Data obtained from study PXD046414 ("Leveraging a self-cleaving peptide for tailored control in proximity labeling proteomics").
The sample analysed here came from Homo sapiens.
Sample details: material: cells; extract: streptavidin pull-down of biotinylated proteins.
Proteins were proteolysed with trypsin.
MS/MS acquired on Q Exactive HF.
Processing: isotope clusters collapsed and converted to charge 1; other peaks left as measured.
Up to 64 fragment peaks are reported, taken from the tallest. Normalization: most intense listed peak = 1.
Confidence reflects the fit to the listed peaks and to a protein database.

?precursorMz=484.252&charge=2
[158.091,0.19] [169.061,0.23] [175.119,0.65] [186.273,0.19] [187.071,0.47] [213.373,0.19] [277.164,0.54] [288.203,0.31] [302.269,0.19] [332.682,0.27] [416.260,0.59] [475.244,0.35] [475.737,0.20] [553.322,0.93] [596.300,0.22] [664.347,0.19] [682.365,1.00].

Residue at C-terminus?
R, arginine.

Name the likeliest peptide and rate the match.
EGVEHQLR (99%)

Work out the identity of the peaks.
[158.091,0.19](y1-17) [169.061,0.23](b2-18) [175.119,0.65](y1) [186.273,0.19](unassigned) [187.071,0.47](b2) [213.373,0.19](unassigned) [277.164,0.54](y4^2+) [288.203,0.31](y2) [302.269,0.19](unassigned) [332.682,0.27](y5-18^2+) [416.260,0.59](y3) [475.244,0.35](prec-18^2+) [475.737,0.20](prec-17^2+) [553.322,0.93](y4) [596.300,0.22](unassigned) [664.347,0.19](y5-18) [682.365,1.00](y5).

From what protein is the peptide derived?
Aurora kinase B (AURKB, Q96GD4), residues 116 to 123.

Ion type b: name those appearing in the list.
b2.